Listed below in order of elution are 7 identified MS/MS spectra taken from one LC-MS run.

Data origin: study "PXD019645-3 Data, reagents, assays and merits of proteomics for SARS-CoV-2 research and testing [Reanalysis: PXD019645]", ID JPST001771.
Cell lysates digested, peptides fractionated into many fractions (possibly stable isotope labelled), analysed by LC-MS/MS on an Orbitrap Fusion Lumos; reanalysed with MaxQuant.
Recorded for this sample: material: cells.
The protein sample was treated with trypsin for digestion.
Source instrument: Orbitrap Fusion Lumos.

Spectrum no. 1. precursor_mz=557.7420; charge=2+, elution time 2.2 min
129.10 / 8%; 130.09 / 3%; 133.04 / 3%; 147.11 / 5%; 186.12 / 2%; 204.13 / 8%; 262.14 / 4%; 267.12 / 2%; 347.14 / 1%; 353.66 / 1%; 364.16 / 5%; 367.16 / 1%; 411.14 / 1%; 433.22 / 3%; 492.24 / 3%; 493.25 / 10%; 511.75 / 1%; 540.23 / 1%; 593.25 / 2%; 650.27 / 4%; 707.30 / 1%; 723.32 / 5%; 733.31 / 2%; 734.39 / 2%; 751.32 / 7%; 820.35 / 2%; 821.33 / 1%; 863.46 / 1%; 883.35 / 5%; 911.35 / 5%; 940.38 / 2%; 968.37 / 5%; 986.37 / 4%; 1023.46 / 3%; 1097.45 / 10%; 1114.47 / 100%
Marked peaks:
* 147.11 = y1 +K
* 204.13 = y2 +G
* 364.16 = y3 +C(+57.02)
* 433.22 = b3 +RFE
* 593.25 = b4 +C(+57.02)
* 650.27 = b5 +G
* 751.32 = b6 +T
* 911.35 = b7 +C(+57.02)
* 968.37 = b8 +G
* 129.10 = y1-H2O
* 130.09 = y1-NH3
* 186.12 = y2-H2O
* 733.31 = b6-H2O
* 367.16 = b6-H2O^2+
* 723.32 = a6
* 883.35 = a7
* 940.38 = a8
* 1114.47 = p
* 133.04 = immonium C(cam)
Sequences that fit:
  RFEC(+57.02)GTC(+57.02)GK, probability 0.99

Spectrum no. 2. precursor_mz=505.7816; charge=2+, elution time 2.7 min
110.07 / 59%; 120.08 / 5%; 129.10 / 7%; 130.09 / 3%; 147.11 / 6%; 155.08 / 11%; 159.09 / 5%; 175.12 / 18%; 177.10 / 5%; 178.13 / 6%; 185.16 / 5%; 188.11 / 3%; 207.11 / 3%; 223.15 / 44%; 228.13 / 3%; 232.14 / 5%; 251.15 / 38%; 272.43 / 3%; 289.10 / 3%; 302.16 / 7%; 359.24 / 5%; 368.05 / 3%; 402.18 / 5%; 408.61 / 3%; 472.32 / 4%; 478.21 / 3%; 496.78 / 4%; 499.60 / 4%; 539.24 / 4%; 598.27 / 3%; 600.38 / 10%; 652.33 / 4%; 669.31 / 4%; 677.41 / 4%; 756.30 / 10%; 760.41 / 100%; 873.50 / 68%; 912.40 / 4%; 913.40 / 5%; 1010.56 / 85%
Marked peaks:
* 175.12 = y1 +R
* 359.24 = y3 +LA
* 472.32 = y4 +L
* 600.38 = y5 +Q
* 760.41 = y6 +C(+57.02)
* 873.50 = y7 +L
* 251.15 = b2 +HL
* 539.24 = b4 +C(+57.02)Q
* 652.33 = b5 +L
* 223.15 = a2
* 496.78 = p-H2O^2+
* 1010.56 = p
* 289.10 = C(+57.02)Q internal
* 402.18 = LC(+57.02)Q internal
* 110.07 = immonium H
Sequences that fit:
  HLC(+57.02)QLLAR, probability 0.99

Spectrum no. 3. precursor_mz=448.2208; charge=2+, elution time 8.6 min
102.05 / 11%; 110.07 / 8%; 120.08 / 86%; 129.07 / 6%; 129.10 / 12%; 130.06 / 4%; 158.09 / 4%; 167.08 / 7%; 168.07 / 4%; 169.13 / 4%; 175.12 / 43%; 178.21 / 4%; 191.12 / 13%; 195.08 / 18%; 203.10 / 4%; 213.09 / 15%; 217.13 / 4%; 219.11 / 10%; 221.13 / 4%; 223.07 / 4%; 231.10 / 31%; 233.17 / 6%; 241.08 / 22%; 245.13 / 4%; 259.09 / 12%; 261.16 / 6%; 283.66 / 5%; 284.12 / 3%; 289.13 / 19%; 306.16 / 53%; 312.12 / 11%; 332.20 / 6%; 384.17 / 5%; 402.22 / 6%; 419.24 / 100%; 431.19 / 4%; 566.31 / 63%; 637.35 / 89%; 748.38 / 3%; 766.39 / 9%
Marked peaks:
* 175.12 = y1 +R
* 306.16 = y2 +M
* 419.24 = y3 +L
* 566.31 = y4 +F
* 283.66 = y4^2+
* 637.35 = y5 +A
* 766.39 = y6 +E
* 259.09 = b2 +EE
* 158.09 = y1-NH3
* 289.13 = y2-NH3
* 402.22 = y3-NH3
* 748.38 = y6-H2O
* 241.08 = b2-H2O
* 312.12 = b3-H2O
* 102.05 = a1
* 231.10 = a2
* 191.12 = AF-CO internal
* 217.13 = LM-CO internal
* 219.11 = AF internal
* 233.17 = FL-CO internal
* 245.13 = LM internal
* 261.16 = FL internal
* 332.20 = AFL internal
* 120.08 = immonium F
Sequences that fit:
  EEAFLMR, probability 0.99

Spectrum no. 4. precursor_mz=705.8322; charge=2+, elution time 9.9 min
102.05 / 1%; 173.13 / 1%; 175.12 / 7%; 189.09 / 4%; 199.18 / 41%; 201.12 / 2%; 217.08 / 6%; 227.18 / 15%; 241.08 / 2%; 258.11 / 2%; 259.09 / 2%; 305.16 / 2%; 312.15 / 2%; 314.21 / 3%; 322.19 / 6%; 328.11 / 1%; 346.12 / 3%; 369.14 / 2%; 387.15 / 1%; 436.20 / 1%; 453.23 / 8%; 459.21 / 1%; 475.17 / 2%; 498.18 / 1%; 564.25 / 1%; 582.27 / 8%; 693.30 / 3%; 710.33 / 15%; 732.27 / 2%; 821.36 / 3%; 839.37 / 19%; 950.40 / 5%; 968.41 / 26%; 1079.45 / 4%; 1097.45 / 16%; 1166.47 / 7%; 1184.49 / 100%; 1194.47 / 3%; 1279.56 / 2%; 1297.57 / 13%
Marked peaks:
* 175.12 = y1 +R
* 322.19 = y2 +F
* 453.23 = y3 +M
* 582.27 = y4 +E
* 710.33 = y5 +Q
* 839.37 = y6 +E
* 968.41 = y7 +E
* 1097.45 = y8 +E
* 1184.49 = y9 +S
* 1297.57 = y10 +L
* 227.18 = b2 +IL
* 314.21 = b3 +S
* 305.16 = y2-NH3
* 436.20 = y3-NH3
* 564.25 = y4-H2O
* 693.30 = y5-NH3
* 821.36 = y6-H2O
* 950.40 = y7-H2O
* 1079.45 = y8-H2O
* 1166.47 = y9-H2O
* 1279.56 = y10-H2O
* 199.18 = a2
* 173.13 = LS-CO internal
* 189.09 = SE-CO internal
* 201.12 = LS internal
* 217.08 = SE internal
* 241.08 = EE-H2O internal
* 258.11 = EQ internal
* 259.09 = EE internal
* 328.11 = SEE-H2O internal
* 346.12 = SEE internal
* 369.14 = EEQ-H2O internal
* 387.15 = EEQ internal
* 459.21 = LSEE internal
* 475.17 = SEEE internal
* 102.05 = immonium E
Sequences that fit:
  ILSEEEQEMFR, probability 0.99

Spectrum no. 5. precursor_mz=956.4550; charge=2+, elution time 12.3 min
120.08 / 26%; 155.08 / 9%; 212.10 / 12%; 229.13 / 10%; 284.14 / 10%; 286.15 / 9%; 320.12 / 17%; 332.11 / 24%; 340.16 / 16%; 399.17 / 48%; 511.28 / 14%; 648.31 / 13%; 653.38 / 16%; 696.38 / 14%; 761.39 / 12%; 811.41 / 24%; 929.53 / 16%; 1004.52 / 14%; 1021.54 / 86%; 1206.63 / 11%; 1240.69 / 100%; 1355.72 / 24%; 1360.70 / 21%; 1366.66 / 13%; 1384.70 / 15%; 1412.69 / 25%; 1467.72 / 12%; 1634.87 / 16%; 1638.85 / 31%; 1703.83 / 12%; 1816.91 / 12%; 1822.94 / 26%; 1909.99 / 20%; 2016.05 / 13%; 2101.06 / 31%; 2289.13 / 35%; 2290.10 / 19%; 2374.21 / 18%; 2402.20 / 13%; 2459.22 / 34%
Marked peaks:
* 1206.63 = y10
* 1366.66 = y11 +C(+57.02)
* 1467.72 = y12 +T
* 332.11 = b3 +TDD
* 120.08 = immonium F
Sequences that fit:
  TDDLTC(+57.02)QQEETFLLAK, probability 0.90
Apparently also in the isolation window: GDFFPPERPQQLPHGLGGIGMGLGPGGQPIDANHLNK (4+), giving b3 320.12, y6 696.38, y7 811.41, y9 1021.54, y13 1360.70, b12 1412.69, b15 1703.83, b16 1816.91, b20 2101.06, b22 2289.13, b23 2402.20, b24 2459.22

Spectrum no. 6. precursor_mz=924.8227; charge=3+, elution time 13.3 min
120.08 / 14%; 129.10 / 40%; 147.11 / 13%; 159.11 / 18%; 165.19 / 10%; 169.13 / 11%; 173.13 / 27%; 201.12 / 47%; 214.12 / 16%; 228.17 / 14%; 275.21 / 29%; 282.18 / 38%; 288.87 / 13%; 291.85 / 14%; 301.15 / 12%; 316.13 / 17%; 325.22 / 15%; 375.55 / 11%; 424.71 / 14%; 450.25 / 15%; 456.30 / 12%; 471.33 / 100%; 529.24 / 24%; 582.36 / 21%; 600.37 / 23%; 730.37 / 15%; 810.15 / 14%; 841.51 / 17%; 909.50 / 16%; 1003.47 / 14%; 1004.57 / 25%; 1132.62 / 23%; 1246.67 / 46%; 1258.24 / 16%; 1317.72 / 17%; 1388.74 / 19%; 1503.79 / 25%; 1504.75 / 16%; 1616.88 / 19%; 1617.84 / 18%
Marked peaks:
* 147.11 = y1 +K
* 275.21 = y2 +K
* 471.33 = y4 +PV
* 600.37 = y5 +E
* 841.51 = y7 +QI
* 1004.57 = y8 +Y
* 1132.62 = y9 +Q
* 1246.67 = y10 +N
* 1317.72 = y11 +A
* 1388.74 = y12 +A
* 1503.79 = y13 +D
* 1616.88 = y14 +L
* 201.12 = b2 +IS
* 129.10 = y1-H2O
* 582.36 = y5-H2O
* 282.18 = b3-H2O
* 173.13 = a2
* 214.12 = VN internal
* 228.17 = VK internal
* 301.15 = SVN internal
* 316.13 = NSN internal
* 325.22 = PVK internal
Sequences that fit:
  ISVNSNNVQSLLDAANQYQIEPVKK, probability 0.99

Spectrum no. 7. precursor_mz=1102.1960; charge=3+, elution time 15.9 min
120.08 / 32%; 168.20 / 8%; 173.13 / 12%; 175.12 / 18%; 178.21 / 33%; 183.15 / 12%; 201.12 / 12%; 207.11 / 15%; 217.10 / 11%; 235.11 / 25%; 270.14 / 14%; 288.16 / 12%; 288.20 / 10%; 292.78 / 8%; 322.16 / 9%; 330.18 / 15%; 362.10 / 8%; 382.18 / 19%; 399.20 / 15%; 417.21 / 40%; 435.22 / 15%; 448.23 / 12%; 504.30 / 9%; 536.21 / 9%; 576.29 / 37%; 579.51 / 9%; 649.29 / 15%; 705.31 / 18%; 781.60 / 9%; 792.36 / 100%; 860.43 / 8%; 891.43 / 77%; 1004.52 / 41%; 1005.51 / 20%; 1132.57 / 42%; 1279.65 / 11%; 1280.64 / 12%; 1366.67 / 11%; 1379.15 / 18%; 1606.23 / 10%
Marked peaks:
* 175.12 = y1 +R
* 448.23 = y3 +SW
* 576.29 = y5 +GA
* 792.36 = y7 +SE
* 891.43 = y8 +V
* 1132.57 = y10 +QL
* 1366.67 = y12 +SF
* 235.11 = b2 +FS
* 435.22 = b4 +IS
* 217.10 = b2-H2O
* 330.18 = b3-H2O
* 417.21 = b4-H2O
* 207.11 = a2
* 173.13 = SI-CO internal
* 201.12 = SI internal
* 270.14 = SIS-H2O internal
* 288.16 = SIS internal
* 536.21 = PDHAD internal
* 649.29 = PDHADI internal
* 120.08 = immonium F
Sequences that fit:
  FSISLPLPDHADISNC(+57.02)GNSFQLVSEGASWR, probability 0.90